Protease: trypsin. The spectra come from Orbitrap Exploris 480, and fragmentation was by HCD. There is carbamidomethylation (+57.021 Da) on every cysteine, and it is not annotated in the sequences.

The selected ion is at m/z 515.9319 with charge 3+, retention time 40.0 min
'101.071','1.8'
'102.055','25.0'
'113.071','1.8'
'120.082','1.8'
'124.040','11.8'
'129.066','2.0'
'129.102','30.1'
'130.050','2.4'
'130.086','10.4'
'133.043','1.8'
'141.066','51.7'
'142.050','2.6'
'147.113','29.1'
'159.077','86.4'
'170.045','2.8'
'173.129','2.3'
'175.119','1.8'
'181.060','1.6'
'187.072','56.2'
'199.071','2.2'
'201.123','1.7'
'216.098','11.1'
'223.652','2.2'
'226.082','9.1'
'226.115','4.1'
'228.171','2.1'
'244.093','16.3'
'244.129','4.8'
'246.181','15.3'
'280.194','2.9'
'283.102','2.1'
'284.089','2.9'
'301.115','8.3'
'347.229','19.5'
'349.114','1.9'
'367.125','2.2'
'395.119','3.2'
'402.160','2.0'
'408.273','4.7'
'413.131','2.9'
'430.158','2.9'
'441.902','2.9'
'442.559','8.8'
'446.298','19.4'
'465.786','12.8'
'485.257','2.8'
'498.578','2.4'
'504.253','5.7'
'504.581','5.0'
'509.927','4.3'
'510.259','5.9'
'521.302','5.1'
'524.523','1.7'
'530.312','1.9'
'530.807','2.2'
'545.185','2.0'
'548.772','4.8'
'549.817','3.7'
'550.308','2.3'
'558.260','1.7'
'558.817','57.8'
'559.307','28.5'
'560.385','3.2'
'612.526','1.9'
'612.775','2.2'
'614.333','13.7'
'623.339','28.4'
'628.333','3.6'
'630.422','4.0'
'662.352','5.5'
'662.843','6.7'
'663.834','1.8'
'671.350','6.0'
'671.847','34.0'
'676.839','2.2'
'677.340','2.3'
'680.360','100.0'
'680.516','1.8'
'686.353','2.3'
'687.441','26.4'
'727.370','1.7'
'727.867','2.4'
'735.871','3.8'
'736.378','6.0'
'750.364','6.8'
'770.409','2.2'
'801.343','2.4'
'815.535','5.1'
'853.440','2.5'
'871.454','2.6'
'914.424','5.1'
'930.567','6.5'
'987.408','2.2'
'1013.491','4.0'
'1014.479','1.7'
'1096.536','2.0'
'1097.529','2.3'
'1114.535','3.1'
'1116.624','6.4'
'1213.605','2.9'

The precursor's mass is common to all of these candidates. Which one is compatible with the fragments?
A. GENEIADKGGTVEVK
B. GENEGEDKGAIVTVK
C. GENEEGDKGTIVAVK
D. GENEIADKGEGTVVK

Answer: B
The matched b and y ions number 10 for A, 21 for B, 15 for C and 13 for D.

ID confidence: 99%
Marked peaks: int GA-CO = 101.071; Imm-E = 102.055; int GA = 129.066; y1-H2O = 129.102; y1-NH3 = 130.086; y1 = 147.113; a2 = 159.077; int VT-CO = 173.129; b2 = 187.072; int VT = 201.123; int EN-CO = 216.098; y4²⁺ = 223.652; int EN-H2O = 226.082; y2-H2O = 228.171; int EN = 244.093; int DK = 244.129; y2 = 246.181; y5²⁺ = 280.194; b3-H2O = 283.102; b3-NH3 = 284.089; b3 = 301.115; y3 = 347.229; a4 = 402.160; y8²⁺ = 408.273; b4-NH3 = 413.131; b4 = 430.158; y4 = 446.298; y9²⁺ = 465.786; prec-H2O³⁺ = 509.927; prec-NH3³⁺ = 510.259; y10-H2O²⁺ = 521.302; y10²⁺ = 530.312; y11-H2O²⁺ = 549.817; y11-NH3²⁺ = 550.308; y11²⁺ = 558.817; y12-H2O²⁺ = 614.333; y12²⁺ = 623.339; y6 = 630.422; y13-H2O²⁺ = 671.350; y13-NH3²⁺ = 671.847; y13²⁺ = 680.360; y7 = 687.441; y14-H2O²⁺ = 735.871; y14-H2O²⁺ isotope = 736.378; y8 = 815.535; y9 = 930.567; b10 = 987.408; y11 = 1116.624